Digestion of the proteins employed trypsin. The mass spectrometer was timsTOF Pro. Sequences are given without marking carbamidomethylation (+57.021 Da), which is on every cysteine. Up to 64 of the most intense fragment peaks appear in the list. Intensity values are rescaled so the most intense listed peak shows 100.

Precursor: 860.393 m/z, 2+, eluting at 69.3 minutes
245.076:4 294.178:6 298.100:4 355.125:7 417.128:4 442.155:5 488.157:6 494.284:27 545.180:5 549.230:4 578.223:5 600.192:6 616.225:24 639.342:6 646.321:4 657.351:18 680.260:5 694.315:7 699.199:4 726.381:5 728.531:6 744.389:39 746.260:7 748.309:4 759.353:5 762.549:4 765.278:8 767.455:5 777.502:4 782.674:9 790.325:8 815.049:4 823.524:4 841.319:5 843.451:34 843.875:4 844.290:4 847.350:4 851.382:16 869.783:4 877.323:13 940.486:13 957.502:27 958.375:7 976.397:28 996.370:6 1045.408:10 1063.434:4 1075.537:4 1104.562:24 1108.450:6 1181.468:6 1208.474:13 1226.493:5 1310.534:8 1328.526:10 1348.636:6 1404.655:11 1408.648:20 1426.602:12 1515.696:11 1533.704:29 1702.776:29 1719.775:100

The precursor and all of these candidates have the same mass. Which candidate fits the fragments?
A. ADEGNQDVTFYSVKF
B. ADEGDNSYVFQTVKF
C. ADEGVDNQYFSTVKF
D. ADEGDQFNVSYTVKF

Answer: D
Matched b and y ions per candidate: 4 for A, 6 for B, 5 for C and 15 for D.

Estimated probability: 0.99
Matched peaks: 245.076 [int(DE)], 294.178 [y2], 298.100 [b3-H2O], 355.125 [b4-H2O], 488.157 [b5], 494.284 [y4], 616.225 [b6], 639.342 [y5-H2O], 657.351 [y5], 694.315 [y12-NH3 2+], 726.381 [y6-H2O], 744.389 [y6], 746.260 [b7-NH3], 843.451 [y7], 851.382 [parent-H2O 2+], 877.323 [b8], 940.486 [y8-NH3], 957.502 [y8], 958.375 [b9-H2O], 976.397 [b9], 1045.408 [b10-H2O], 1063.434 [b10], 1104.562 [y9], 1208.474 [b11-H2O], 1226.493 [b11], 1310.534 [b12-NH3], 1404.655 [y12], 1426.602 [b13], 1515.696 [y13-H2O], 1533.704 [y13], 1719.775 [parent]